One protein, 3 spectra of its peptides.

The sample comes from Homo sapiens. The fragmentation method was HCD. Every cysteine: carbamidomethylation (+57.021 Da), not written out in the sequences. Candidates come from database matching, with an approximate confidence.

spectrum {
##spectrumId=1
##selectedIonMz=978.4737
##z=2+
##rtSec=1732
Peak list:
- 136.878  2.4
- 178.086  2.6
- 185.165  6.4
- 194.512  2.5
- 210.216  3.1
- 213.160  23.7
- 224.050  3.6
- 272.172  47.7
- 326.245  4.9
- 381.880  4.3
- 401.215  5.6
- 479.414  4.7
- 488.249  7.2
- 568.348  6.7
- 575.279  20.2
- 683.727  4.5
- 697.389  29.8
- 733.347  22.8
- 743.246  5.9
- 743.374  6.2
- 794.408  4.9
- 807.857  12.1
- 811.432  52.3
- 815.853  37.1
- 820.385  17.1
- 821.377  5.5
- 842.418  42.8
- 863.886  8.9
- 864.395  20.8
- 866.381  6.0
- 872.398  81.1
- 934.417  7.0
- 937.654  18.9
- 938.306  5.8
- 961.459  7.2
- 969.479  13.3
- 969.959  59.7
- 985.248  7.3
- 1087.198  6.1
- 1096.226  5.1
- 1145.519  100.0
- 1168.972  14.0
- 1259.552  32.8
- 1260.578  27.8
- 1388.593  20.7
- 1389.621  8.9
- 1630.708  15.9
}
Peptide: VIIGGQENPNNSSASSEPR
Conf.: 0.99
Next best: none
Fragment assignments:
* 1145.519 = y11
* 872.398 = y17 2+
* 969.959 = precursor-NH3 2+
* 811.432 = b8
* 272.172 = y2
* 815.853 = y16 2+
* 1259.552 = y12
* 697.389 = b7
* 213.160 = b2
* 733.347 = y7
* 1388.593 = y13
* 575.279 = y5
* 820.385 = y8
* 1630.708 = y16
* 969.479 = precursor-H2O 2+
* 863.886 = y17-NH3 2+
* 488.249 = y4
* 934.417 = y9
* 568.348 = b6
* 185.165 = a2
* 401.215 = y3
* 794.408 = b8-NH3
* 326.245 = b3

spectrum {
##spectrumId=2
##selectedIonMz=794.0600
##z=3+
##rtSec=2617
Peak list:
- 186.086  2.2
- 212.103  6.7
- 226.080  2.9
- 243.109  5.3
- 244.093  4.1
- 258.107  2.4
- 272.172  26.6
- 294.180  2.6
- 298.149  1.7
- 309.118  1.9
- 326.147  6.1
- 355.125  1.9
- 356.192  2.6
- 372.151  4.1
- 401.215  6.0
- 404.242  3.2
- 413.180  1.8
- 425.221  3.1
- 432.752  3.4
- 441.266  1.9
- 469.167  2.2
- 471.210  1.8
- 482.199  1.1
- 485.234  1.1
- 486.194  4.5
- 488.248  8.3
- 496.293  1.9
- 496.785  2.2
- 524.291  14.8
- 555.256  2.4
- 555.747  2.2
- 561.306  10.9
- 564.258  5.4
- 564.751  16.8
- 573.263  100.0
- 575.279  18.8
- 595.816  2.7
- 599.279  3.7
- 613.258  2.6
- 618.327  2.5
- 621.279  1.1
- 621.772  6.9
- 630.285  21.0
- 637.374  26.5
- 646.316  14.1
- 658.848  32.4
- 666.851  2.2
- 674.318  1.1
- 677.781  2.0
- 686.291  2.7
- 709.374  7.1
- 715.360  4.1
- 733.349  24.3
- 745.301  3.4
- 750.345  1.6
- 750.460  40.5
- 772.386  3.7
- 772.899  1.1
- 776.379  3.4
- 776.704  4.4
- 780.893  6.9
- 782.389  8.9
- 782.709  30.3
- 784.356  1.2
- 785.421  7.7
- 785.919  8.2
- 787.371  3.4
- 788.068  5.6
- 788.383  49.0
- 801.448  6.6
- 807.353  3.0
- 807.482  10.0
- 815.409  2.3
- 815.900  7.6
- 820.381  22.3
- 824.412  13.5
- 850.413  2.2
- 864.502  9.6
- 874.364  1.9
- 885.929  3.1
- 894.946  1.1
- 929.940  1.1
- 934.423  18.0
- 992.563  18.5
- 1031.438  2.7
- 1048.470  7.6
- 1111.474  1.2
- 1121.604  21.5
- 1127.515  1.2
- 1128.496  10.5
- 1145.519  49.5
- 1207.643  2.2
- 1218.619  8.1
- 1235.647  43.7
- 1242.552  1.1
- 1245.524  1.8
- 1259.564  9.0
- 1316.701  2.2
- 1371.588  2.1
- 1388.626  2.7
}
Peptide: PPVMVIIGGQENPNNSSASSEPR
Conf.: 0.99
Next best: none
Fragment assignments:
* 573.263 = y11 2+
* 1145.519 = y11
* 788.383 = precursor-NH3 3+
* 1235.647 = b12
* 750.460 = b7
* 272.172 = y2
* 637.374 = b6
* 733.349 = y7
* 820.381 = y8
* 1121.604 = b11
* 630.285 = y12 2+
* 575.279 = y5
* 992.563 = b10
* 934.423 = y9
* 564.751 = y11-NH3 2+
* 524.291 = b5
* 646.316 = y6
* 1128.496 = y11-NH3
* 807.482 = b8
* 864.502 = b9
* 1259.564 = y12
* 488.248 = y4
* 1218.619 = b12-NH3
* 1048.470 = y10
* 621.772 = y12-NH3 2+
* 212.103 = internal NP
* 326.147 = internal NPN
* 401.215 = y3
* 564.258 = y11-H2O 2+
* 243.109 = internal GGQ
* 244.093 = internal EN
* 372.151 = internal QEN
* 425.221 = b4
* 226.080 = internal EN-H2O
* 686.291 = y13-NH3 2+
* 1031.438 = y10-NH3
* 294.180 = b3
* 356.192 = internal IGGQ
* 258.107 = internal QE
* 186.086 = internal GQ
* 1371.588 = y13-NH3
* 496.293 = a5
* 413.180 = internal PNNS
* 1127.515 = y11-H2O
* 621.279 = y12-H2O 2+

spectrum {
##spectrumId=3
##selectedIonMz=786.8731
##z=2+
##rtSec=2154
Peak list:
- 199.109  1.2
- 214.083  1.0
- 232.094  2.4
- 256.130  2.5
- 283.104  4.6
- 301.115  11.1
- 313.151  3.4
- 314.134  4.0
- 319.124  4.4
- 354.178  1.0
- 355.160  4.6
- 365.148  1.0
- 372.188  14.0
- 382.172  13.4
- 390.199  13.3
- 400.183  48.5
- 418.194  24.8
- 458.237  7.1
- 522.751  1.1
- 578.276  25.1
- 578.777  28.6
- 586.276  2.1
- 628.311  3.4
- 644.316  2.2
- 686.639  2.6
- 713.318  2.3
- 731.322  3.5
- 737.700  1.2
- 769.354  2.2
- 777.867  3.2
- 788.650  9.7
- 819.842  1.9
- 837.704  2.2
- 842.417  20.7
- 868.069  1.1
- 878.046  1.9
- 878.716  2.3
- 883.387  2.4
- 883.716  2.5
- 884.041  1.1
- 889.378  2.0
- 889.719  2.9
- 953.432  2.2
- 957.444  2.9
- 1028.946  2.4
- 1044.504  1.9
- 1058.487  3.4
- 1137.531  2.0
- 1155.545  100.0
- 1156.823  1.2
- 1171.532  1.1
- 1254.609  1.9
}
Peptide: SGSSVPTDPTWGPER
Conf.: 0.99
Next best: none
Fragment assignments:
* 1155.545 = y10
* 400.183 = b5-H2O
* 578.777 = y10 2+ 13C
* 578.276 = y10 2+
* 418.194 = b5
* 842.417 = y7
* 390.199 = a5
* 301.115 = b4-H2O
* 458.237 = y4
* 319.124 = b4
* 314.134 = internal PTD
* 731.322 = b8
* 1058.487 = y9
* 777.867 = precursor-H2O 2+
* 957.444 = y8
* 232.094 = b3
* 713.318 = b8-H2O
* 644.316 = y5
* 1137.531 = y10-H2O
* 1254.609 = y11
* 199.109 = internal PT
* 214.083 = b3-H2O

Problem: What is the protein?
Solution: Sal-like protein 2 (SALL2, Q9Y467).

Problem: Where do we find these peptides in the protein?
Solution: PPVMVIIGGQENPNNSSASSEPR (60-82), VIIGGQENPNNSSASSEPR (64-82), SGSSVPTDPTWGPER (102-116).

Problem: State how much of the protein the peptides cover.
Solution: Out of 1007 residues, 38; that is 4%.